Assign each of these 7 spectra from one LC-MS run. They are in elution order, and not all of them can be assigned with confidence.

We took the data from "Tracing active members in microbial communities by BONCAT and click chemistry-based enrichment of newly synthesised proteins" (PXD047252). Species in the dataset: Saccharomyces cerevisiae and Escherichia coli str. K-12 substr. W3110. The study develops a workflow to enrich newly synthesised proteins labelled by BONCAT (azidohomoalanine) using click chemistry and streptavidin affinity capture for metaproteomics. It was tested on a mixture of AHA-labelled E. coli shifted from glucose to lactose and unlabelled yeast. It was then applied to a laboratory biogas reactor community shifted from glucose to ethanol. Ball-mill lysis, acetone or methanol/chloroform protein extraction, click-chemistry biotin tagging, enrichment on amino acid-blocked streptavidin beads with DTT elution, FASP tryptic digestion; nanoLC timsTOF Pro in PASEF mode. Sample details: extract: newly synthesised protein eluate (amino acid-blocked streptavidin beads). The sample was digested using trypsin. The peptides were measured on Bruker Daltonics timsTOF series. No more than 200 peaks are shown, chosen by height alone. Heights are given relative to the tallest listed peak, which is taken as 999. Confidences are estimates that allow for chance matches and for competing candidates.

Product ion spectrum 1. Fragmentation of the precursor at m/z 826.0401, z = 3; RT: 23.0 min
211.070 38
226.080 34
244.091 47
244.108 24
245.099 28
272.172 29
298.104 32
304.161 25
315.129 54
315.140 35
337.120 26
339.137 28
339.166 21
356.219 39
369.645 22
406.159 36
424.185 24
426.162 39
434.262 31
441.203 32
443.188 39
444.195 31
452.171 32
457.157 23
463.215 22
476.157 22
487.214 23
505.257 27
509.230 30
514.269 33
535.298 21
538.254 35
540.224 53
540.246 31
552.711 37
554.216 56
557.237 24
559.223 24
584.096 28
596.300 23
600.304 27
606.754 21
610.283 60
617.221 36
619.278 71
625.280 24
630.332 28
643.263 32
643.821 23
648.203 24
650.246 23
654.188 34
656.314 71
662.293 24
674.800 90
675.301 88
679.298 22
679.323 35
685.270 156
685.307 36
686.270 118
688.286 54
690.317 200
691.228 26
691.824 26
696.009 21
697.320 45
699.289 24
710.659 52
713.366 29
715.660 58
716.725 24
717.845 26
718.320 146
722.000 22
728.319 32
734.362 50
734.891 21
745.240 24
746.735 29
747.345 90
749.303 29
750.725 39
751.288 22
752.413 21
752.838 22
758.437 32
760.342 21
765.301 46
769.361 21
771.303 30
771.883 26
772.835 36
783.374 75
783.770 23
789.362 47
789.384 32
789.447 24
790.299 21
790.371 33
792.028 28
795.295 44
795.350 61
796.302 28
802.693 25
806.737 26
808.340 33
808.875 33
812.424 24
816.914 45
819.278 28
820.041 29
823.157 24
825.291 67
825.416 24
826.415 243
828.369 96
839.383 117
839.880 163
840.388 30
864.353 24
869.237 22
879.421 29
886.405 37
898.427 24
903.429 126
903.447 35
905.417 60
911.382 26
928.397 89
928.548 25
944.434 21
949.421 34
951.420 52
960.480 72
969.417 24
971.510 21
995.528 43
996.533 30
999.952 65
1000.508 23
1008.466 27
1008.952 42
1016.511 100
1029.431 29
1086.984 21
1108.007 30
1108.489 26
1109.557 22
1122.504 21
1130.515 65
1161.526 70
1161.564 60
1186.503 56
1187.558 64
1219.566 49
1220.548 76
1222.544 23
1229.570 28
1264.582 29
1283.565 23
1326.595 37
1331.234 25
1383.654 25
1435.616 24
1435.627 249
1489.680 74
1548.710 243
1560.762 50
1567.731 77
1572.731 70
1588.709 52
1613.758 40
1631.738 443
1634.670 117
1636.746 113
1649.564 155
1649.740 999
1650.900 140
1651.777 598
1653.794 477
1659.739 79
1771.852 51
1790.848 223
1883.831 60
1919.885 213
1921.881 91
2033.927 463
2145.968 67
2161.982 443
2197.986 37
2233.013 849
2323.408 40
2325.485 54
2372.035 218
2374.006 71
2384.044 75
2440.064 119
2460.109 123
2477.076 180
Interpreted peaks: 304.161 is y2 +ER; 960.480 is y8; 538.254 is y9++ +D; 1219.566 is y11 +GS; 610.283 is y11++; 674.800 is y12++ +E; 1435.627 is y13 +S; 718.320 is y13++; 1548.710 is y14 +L; 839.383 is y15++ +E; 1790.848 is y16 +L; 1919.885 is y17 +E; 2033.927 is y18 +N; 2161.982 is y19 +Q; 2233.013 is y20 +A; 244.091 is b2 +NE; 315.129 is b3 +A; 443.188 is b4 +Q; 557.237 is b5 +N; 928.397 is b8 +ELE; 1086.984 is b20++; 1659.739 is y15-H2O; 1008.466 is y18-H2O++; 1008.952 is y18-NH3++; 1108.007 is y20-H2O++; 1108.489 is y20-NH3++; 226.080 is b2-H2O; 298.104 is b3-NH3; 426.162 is b4-NH3; 911.382 is b8-NH3; 820.041 is precursor-H2O+++; 356.219 is int. LEL; 675.301 is y12++ M+1; 839.880 is y15++ M+1; 840.388 is y15++ M+2
ID: NEAQNELELSEGSDDNEGIKER
Match confidence: 99%
Modifications: none | Precursor mass error: -0.5 ppm | Neutral mass: 2475.098 Da | Specificity: one end was not made by the enzyme | Order not fixed by the main ion series: N1-E2, G12-S13, D15-K20, E21-R22

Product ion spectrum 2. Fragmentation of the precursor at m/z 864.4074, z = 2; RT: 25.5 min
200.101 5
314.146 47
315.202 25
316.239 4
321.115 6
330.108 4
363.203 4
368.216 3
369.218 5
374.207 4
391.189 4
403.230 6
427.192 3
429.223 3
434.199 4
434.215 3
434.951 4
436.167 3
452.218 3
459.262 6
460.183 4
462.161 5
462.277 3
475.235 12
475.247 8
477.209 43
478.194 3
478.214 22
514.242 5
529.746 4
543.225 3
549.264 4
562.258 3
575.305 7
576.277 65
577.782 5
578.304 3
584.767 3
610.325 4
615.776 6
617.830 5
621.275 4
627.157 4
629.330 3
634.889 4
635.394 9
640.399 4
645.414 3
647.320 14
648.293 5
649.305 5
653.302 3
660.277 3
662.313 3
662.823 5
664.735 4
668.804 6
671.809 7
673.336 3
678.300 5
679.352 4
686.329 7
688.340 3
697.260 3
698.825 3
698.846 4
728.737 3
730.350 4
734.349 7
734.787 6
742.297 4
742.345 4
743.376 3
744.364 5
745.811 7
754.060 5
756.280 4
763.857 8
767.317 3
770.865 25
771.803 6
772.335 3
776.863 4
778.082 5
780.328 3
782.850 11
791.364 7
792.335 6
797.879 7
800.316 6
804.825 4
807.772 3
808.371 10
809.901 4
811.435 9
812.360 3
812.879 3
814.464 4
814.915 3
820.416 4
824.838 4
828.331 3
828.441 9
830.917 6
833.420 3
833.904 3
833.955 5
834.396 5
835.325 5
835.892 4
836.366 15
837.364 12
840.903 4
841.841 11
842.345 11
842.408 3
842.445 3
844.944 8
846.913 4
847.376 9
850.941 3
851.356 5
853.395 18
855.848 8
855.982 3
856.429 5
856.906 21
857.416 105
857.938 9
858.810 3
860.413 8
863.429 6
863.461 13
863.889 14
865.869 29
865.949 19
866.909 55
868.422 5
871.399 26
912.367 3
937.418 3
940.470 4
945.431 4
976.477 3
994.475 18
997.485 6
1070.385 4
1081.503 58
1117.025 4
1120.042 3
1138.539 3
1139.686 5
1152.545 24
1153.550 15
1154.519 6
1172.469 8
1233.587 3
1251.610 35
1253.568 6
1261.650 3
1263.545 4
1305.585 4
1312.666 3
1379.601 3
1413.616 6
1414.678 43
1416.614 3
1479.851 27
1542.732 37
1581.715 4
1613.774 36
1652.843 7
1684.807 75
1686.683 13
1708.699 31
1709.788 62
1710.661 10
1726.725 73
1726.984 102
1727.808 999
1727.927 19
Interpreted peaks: 315.202 is y3 +PAK; 475.235 is y4 +C[+57.0215]; 857.416 is y8; 994.475 is y9 +H; 1081.503 is y10 +S; 1152.545 is y11 +A; 1251.610 is y12 +V; 1414.678 is y13 +Y; 1542.732 is y14 +Q; 1613.774 is y15 +A; 314.146 is b3 +[+43.0058]-AAQ; 477.209 is b4 +Y; 576.277 is b5 +V; 647.320 is b6 +A; 734.349 is b7 +S; 871.399 is b8 +H; 1154.519 is b11 +PGE; 1413.616 is b13 +VC[+57.0215]; 1581.715 is b15 +PA; 791.364 is b15++; 460.183 is b4-NH3; 853.395 is b8-H2O; 782.850 is b15-NH3++; 1727.808 is precursor; 543.225 is int. PGEVC[+57.0215]; 478.214 is b4 M+1; 1153.550 is y11 M+1
ID: [+43.0058]-AAQYVASHPGEVC[+57.0215]PAK
Match confidence: 90%
Modifications: carbamylation on the N-terminus and carbamidomethylation on C13 | Precursor mass error: -5.5 ppm | Neutral mass: 1726.800 Da | Order not fixed by the main ion series: P9-E11, P14-A15

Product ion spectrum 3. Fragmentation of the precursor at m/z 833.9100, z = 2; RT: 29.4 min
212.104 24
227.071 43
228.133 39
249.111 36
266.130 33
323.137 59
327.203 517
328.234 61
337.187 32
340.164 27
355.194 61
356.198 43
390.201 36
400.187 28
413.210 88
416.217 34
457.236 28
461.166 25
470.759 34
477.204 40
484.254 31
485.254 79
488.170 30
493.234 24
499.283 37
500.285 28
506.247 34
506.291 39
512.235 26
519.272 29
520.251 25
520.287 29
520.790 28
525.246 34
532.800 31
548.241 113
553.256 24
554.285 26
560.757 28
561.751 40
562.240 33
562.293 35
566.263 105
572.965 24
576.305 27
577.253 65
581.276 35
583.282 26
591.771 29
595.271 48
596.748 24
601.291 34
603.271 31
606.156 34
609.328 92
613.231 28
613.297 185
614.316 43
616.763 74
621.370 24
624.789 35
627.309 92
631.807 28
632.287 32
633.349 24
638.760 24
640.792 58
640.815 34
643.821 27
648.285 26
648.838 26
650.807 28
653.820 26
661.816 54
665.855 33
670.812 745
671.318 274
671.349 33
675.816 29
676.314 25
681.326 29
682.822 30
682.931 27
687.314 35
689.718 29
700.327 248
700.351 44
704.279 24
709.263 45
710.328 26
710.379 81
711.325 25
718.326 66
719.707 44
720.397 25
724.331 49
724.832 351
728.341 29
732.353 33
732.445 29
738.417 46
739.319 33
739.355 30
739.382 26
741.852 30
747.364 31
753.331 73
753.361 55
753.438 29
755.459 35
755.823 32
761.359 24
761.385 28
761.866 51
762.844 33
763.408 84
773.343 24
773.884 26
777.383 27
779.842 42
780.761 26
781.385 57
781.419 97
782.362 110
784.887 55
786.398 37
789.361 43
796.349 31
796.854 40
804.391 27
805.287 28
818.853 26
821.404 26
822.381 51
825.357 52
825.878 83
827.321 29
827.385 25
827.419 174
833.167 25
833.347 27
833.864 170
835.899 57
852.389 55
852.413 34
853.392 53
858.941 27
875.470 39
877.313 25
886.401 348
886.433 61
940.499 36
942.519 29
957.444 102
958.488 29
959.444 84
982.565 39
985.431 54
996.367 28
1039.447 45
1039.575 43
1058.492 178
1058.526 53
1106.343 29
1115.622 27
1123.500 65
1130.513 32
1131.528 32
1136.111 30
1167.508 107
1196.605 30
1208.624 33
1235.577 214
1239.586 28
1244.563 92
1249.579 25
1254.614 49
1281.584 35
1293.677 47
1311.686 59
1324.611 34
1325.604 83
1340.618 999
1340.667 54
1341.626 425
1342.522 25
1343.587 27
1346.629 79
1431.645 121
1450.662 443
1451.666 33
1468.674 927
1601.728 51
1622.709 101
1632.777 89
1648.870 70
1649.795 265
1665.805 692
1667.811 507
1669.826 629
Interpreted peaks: 413.210 is y4; 484.254 is y5 +A; 613.297 is y6 +E; 700.327 is y7 +S; 886.401 is y8 +W; 957.444 is y9 +A; 1058.492 is y10 +T; 1340.618 is y13 +PNA; 670.812 is y13++; 1468.674 is y14 +Q; 327.203 is b3 +VVQ; 609.328 is b6 +PNA; 710.379 is b7 +T; 781.419 is b8 +A; 1254.614 is b12; 724.832 is b14++ +GH; 781.385 is b15++ +I; 595.271 is y6-H2O; 661.816 is y13-H2O++; 1450.662 is y14-H2O; 520.287 is b5-H2O; 763.408 is b8-H2O; 1431.645 is b14-NH3; 212.104 is int. PN; 228.133 is int. VQ; 671.318 is y13++ M+1; 1341.626 is y13 M+1; 1451.666 is y14-H2O M+1
ID: VVQPNATAWSEAGHIS
Match confidence: 99%
Modifications: none | Precursor mass error: -3.4 ppm | Neutral mass: 1665.805 Da | Specificity: one end was not made by the enzyme | Order not fixed by the main ion series: P4-A6, G13-H14

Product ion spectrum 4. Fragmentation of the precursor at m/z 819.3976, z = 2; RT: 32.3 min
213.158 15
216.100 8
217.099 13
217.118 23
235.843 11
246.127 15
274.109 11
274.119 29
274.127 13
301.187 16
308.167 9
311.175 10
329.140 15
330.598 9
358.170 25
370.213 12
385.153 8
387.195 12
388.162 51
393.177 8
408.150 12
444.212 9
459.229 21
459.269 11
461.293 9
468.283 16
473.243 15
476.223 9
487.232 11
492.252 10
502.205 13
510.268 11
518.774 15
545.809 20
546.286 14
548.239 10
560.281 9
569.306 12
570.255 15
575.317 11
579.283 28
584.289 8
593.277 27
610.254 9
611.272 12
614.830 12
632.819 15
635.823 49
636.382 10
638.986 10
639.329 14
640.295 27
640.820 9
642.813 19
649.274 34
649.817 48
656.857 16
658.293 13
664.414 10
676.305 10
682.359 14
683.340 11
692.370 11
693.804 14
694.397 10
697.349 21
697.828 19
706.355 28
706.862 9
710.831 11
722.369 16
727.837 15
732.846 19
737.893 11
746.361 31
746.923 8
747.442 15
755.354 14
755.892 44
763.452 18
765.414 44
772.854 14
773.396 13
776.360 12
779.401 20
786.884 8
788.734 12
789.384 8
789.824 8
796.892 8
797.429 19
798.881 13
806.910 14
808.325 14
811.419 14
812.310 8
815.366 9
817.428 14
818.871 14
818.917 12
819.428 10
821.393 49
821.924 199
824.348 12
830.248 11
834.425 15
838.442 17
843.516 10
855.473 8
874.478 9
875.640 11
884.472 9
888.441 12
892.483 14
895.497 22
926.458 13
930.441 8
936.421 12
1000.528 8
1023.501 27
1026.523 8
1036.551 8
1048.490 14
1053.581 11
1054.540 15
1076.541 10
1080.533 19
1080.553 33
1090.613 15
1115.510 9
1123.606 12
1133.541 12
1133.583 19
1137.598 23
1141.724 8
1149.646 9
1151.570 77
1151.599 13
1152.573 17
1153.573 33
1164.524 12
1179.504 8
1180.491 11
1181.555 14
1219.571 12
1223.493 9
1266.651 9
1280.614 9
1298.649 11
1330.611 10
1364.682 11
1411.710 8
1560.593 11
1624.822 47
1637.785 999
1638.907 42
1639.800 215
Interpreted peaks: 694.397 is y5; 1023.501 is y8 +EEA; 1080.533 is y9 +G; 1151.570 is y10 +A; 1364.682 is y12 +NV; 274.119 is b2 +SW; 388.162 is b3 +N; 487.232 is b4 +V; 246.127 is a2; 1637.785 is precursor; 1152.573 is y10 M+1
ID: SWNVAGEEAVREYK
Match confidence: 80%
Neutral mass: 1636.781 Da

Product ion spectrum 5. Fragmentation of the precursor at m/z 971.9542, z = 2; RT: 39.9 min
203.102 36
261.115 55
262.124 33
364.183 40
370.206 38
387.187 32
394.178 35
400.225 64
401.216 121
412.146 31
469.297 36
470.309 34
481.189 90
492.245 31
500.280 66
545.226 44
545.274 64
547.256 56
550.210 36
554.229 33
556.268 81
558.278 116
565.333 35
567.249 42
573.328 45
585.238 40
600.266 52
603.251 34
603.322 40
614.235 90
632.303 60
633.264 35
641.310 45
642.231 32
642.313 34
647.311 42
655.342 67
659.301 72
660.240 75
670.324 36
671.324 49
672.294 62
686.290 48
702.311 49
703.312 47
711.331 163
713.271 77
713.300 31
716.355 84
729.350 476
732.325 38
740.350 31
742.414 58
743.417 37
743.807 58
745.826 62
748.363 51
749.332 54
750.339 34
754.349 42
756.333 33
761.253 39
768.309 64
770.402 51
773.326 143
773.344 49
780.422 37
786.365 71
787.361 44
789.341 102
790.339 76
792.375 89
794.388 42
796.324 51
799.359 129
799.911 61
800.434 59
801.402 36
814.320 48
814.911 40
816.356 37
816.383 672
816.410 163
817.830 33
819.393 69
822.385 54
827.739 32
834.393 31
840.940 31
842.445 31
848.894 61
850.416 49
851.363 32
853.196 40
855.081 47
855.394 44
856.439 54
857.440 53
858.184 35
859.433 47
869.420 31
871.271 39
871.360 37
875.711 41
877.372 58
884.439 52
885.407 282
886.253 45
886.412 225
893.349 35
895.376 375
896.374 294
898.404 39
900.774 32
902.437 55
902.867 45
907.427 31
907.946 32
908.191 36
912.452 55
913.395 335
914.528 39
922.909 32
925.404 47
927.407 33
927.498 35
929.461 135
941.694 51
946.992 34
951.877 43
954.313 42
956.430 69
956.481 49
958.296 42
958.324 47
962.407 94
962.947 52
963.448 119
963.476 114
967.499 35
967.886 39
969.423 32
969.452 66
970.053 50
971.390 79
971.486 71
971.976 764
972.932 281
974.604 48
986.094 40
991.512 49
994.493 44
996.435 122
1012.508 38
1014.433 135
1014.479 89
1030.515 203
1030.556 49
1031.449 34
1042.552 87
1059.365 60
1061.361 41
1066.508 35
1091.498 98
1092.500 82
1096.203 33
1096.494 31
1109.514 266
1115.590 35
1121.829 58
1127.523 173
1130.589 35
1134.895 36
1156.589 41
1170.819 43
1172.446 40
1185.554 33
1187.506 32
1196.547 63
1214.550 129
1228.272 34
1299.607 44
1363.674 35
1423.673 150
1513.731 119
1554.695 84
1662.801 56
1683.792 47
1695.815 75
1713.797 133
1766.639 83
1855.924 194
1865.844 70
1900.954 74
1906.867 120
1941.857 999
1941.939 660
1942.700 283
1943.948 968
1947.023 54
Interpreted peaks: 261.115 is y2 +NQ; 545.274 is y5 +QGV; 632.303 is y6 +S; 729.350 is y7 +P; 816.383 is y8 +S; 929.461 is y9 +L; 1030.515 is y10 +T; 713.271 is b6; 814.320 is b7 +T; 913.395 is b8 +V; 1014.433 is b9 +T; 1127.523 is b10 +L; 1214.550 is b11 +S; 711.331 is y7-H2O; 799.359 is y8-NH3; 912.452 is y9-NH3; 1012.508 is y10-H2O; 1513.731 is y15-H2O; 394.178 is b3-H2O; 796.324 is b7-H2O; 895.376 is b8-H2O; 996.435 is b9-H2O; 1109.514 is b10-H2O; 1196.547 is b11-H2O; 962.947 is precursor-H2O++; 963.448 is precursor-NH3++; 387.187 is int. GETV; 896.374 is b8-H2O M+1
ID: YTFDGETVTLSPSQGVNQ
Match confidence: 99%
Modifications: none | Precursor mass error: -0.9 ppm | Neutral mass: 1941.894 Da | Specificity: one end was not made by the enzyme | Order not fixed by the main ion series: Y1-E6, Q14-V16, N17-Q18

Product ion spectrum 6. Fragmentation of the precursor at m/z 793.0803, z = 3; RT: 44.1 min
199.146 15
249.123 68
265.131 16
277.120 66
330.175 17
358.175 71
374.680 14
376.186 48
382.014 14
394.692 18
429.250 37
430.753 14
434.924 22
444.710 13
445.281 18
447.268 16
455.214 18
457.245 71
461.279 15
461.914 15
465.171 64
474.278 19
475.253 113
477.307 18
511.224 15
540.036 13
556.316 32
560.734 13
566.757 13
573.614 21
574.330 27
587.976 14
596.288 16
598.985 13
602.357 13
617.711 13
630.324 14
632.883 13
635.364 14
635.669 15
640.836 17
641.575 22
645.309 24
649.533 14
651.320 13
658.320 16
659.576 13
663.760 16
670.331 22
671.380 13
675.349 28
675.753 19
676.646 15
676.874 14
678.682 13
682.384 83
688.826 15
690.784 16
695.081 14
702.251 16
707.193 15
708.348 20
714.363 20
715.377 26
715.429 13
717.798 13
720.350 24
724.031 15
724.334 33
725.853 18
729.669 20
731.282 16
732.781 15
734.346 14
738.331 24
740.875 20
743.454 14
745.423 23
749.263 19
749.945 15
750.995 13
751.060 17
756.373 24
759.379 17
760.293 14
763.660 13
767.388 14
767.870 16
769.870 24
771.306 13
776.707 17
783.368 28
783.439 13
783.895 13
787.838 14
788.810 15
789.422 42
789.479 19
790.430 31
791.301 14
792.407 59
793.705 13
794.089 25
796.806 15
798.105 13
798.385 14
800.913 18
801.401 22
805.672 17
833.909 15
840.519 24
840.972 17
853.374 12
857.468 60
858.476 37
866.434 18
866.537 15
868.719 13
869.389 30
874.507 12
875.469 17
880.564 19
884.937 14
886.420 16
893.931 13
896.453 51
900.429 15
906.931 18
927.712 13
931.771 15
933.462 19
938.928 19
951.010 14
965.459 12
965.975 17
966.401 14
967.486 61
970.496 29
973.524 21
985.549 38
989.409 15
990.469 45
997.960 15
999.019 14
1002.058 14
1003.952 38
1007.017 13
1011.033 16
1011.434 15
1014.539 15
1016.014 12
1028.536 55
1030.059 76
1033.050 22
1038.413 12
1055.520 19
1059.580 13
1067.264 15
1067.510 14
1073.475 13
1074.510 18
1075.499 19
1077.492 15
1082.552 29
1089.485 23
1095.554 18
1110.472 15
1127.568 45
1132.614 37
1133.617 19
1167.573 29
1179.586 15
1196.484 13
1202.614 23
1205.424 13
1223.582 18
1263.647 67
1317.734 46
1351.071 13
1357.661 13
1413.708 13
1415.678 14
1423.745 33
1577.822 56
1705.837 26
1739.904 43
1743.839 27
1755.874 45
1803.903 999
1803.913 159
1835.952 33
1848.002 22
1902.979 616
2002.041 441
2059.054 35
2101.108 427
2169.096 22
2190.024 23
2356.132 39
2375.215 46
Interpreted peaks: 602.357 is y5; 715.429 is y6 +L; 1202.614 is y10; 675.349 is y11++ +F; 1577.822 is y13 +VE; 789.422 is y13++; 1803.913 is y15 +PE; 1902.979 is y16 +V; 2002.041 is y17 +V; 2101.108 is y18 +V; 277.120 is b2 +EF; 376.186 is b3 +V; 475.253 is b4 +V; 574.330 is b5 +V; 671.380 is b6 +P; 1028.536 is b9 +EVE; 893.931 is y15-NH3++; 358.175 is b3-H2O; 457.245 is b4-H2O; 556.316 is b5-H2O; 249.123 is a2; 445.281 is int. FVVV; 455.214 is int. PEVE
ID: EFVVVPEVEFSREDLVNEIK
Match confidence: 90%
Modifications: none | Precursor mass error: -0.9 ppm | Neutral mass: 2376.219 Da | Specificity: one end was not made by the enzyme | Order not fixed by the main ion series: E1-F2, V8-E9, S11-D14, V16-K20

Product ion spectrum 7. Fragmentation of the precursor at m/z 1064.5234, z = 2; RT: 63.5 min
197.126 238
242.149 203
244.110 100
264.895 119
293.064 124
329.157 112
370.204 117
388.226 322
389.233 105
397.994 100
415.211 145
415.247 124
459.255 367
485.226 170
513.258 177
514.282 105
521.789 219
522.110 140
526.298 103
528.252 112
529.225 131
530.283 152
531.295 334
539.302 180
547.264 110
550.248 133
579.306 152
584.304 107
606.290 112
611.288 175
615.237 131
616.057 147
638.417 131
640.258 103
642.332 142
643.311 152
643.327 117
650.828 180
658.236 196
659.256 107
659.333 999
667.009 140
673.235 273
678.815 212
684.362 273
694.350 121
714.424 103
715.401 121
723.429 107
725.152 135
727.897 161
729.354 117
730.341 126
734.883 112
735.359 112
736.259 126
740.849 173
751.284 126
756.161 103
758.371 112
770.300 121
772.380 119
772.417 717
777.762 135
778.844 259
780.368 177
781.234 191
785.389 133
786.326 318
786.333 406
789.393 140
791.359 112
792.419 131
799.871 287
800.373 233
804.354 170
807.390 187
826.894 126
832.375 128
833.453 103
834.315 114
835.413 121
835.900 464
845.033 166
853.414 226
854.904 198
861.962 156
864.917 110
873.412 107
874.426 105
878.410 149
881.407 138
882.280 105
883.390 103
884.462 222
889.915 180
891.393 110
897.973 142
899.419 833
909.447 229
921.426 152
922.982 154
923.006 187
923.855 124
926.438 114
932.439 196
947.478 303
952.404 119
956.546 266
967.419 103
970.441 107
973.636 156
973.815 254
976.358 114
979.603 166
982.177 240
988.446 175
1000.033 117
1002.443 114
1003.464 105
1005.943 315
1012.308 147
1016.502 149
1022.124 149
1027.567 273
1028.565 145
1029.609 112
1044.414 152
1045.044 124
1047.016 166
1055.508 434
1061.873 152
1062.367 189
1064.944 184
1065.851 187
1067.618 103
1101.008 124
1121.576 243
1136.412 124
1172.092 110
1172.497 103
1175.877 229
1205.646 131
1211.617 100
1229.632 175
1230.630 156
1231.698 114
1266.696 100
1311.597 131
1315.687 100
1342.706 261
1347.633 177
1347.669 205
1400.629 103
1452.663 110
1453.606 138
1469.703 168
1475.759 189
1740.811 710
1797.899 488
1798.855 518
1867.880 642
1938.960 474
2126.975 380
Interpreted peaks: 388.226 is y4; 459.255 is y5 +A; 530.283 is y6 +A; 659.333 is y7 +E; 772.417 is y8 +L; 956.546 is y10 +LA; 1027.567 is y11 +A; 1229.632 is y13 +SD; 1342.706 is y14 +L; 673.235 is b7; 786.326 is b8 +L; 899.419 is b9 +L; 1172.497 is b12 +SDA; 1469.703 is b15 +LAL; 1740.811 is b18 +EAA; 242.149 is y2-H2O; 513.258 is y6-NH3; 1211.617 is y13-H2O; 1938.960 is y20-NH3; 881.407 is b9-H2O; 1452.663 is b15-NH3; 1055.508 is precursor-H2O++; 389.233 is y4 M+1; 1028.565 is y11 M+1; 1230.630 is y13 M+1
ID: GDEAGDQLLSDALALEAAGAQL
Match confidence: 90%
Modifications: none | Precursor mass error: -0.4 ppm | Neutral mass: 2127.032 Da | Specificity: one end was not made by the enzyme | Order not fixed by the main ion series: G1-Q7, S10-D11, L13-A14, G19-L22